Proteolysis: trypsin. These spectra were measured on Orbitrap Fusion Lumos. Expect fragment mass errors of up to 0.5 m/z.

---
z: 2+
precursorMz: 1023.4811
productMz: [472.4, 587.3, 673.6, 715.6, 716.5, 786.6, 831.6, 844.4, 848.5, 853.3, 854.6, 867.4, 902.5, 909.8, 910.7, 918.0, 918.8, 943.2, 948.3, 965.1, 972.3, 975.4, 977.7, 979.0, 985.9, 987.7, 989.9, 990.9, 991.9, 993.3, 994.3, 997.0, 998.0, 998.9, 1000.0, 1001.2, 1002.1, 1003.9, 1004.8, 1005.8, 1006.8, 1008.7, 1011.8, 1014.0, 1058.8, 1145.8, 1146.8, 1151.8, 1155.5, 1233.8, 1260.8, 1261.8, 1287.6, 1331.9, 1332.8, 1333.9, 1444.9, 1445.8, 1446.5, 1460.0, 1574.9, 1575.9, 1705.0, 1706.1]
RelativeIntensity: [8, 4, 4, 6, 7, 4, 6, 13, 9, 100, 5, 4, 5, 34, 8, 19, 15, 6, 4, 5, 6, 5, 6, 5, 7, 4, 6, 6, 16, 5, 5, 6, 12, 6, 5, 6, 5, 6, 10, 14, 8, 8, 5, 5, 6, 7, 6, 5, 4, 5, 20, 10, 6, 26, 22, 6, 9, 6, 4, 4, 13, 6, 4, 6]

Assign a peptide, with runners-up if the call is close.
1. VELPYIADENADEDPEVK (99%)

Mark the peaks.
472.4 → y4
715.6 → b6
716.5 → y6
786.6 → b7
831.6 → y7
853.3 → y15^2
902.5 → y8
909.8 → y16^2
1145.8 → y10
1146.8 → y10+i
1260.8 → y11
1261.8 → y11+i
1331.9 → y12
1332.8 → y12+i
1444.9 → y13
1445.8 → y13+i
1460.0 → b13
1574.9 → b14
1575.9 → b14+i
1705.0 → y15